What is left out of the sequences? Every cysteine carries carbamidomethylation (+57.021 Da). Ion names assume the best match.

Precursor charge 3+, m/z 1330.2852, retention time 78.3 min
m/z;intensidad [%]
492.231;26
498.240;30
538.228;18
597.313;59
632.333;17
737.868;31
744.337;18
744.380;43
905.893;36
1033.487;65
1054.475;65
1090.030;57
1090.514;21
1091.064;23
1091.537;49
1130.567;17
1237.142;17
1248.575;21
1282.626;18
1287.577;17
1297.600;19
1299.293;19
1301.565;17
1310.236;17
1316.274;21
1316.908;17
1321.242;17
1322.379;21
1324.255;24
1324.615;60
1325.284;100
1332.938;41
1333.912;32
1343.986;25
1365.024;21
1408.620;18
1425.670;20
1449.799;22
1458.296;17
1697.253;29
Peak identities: y4 at 492.231, y9 at 1054.475, y15++ at 905.893, b4 at 498.240, b5 +V at 597.313, b6 +F at 744.380, b12++ at 737.868, b17++ at 1033.487, b18++ +L at 1090.030, p-NH3+++ at 1324.615
Likeliest peptide: FVHNVFPYHGYLWNYGALPQTWEDPNHVDEDTK (very likely)
PTMs: none
Formula: C187H250N46O53
Calculated mass: 3987.8281 Da
Backbone bonds with an ion: 8 of 32
Residues the ladder does not order: F1-N4, P7-L12, W13-A17, P19-D24, P25-D29, E30-K33

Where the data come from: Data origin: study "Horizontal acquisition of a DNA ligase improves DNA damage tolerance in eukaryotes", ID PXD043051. In terms of species, the sample is from Adineta vaga. Sample details: material: whole animal soluble protein extract. Proteins were digested with trypsin. MS used: timsTOF Pro.